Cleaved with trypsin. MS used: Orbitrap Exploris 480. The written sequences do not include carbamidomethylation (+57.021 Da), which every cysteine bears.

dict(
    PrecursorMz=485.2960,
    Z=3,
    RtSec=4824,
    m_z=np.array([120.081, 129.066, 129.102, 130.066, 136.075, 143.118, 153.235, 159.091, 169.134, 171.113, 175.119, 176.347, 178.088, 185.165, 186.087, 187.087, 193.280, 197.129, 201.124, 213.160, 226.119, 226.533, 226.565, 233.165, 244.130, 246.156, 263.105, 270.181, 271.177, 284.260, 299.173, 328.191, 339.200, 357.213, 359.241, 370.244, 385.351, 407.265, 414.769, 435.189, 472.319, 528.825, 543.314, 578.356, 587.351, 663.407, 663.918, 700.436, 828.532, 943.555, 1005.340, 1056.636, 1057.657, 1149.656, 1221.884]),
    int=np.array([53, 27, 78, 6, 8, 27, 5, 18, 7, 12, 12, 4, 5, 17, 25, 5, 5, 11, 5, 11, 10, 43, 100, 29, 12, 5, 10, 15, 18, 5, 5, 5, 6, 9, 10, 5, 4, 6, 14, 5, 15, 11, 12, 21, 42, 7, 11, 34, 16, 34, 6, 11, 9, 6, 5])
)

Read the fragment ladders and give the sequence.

The uncharged mass of the precursor at m/z 485.2960 (3+) is 1452.866 Da.

Reading the y ions from the C-terminus, with water plus a proton (19.018) as the start:
y1 175.119: +156.101 = R
y2 246.156: +71.037 = A
y3 359.241: +113.085 = L/I
y4 472.319: +113.078 = L/I
y5 587.351: +115.032 = D
y6 700.436: +113.085 = L/I
y7 828.532: +128.096 = K
y8 943.555: +115.023 = D
y9 1056.636: +113.081 = L/I
MH+ minus the last y ion: 397.24 = a gap of unknown composition

From a start of one proton (1.007), the b ions read from the N-terminal end:
b? 129.066: +128.059 = possibly Q, or A + G
b? 186.087: +57.021 = G
b? 299.173: +113.086 = L/I

b 299.173 plus y 1056.636 differs from the neutral mass plus two protons by 99.07 = V

What the steps support is (128.059 Da)GLVLDKLDLLAR; they leave the rest open. L is written for L/I.

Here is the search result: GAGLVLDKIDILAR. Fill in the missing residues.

- GA: calculated 128.059, observed 128.059
Whole peptide: calculated 1452.866 Da, measured 1452.866.

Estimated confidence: secure
Peak assignments: 129.066 b2 | 175.119 y1 | 186.087 b3 | 246.156 y2 | 270.181 internal GLV | 271.177 a4 | 299.173 b4 | 357.213 internal LDK | 359.241 y3 | 414.769 y7(2+) | 472.319 y4 | 528.825 y9(2+) | 578.356 y10(2+) | 587.351 y5 | 663.407 y12(2+) | 700.436 y6 | 828.532 y7 | 943.555 y8 | 1056.636 y9